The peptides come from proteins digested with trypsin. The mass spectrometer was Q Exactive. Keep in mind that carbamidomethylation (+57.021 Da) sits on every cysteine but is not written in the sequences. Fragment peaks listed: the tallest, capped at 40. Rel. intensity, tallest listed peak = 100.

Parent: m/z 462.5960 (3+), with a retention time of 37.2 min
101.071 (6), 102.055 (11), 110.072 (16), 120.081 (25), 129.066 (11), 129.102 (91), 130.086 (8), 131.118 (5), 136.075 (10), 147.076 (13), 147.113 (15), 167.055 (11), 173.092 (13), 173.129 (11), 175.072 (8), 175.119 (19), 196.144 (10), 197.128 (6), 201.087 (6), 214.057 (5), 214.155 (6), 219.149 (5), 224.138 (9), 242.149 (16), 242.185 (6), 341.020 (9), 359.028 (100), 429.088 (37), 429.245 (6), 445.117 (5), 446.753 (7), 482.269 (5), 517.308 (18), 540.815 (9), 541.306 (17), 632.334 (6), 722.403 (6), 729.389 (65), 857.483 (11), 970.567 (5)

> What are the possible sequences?
SSIQLKPDTLQR
Certainty: secure

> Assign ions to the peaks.
101.071 immonium Q; 147.076 a2; 175.072 b2; 175.119 y1; 429.245 y7^2+; 517.308 y4; 540.815 y9-H2O^2+; 541.306 y9-NH3^2+; 632.334 y5; 729.389 y6; 857.483 y7; 970.567 y8